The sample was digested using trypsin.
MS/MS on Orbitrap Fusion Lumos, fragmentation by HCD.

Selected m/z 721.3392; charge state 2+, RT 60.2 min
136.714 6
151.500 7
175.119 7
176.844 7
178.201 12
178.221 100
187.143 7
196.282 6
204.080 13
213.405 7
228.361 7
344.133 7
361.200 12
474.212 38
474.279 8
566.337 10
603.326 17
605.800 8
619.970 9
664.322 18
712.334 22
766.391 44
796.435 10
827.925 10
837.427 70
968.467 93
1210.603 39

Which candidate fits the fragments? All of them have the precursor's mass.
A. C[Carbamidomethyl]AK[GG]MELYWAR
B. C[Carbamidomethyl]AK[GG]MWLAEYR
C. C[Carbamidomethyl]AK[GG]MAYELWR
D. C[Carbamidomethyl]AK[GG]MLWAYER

C. The b and y ion matches total 6 for A, 6 for B, 10 for C and 6 for D.

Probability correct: 99%
Assignments: y1 = 175.119, y2 = 361.200, y3 = 474.279, y4 = 603.326, y5 = 766.391, y6 = 837.427, y7 = 968.467, y8 = 1210.603, y8 2+ = 605.800, b3 = 474.212, a2 = 204.080, parent-H2O 2+ = 712.334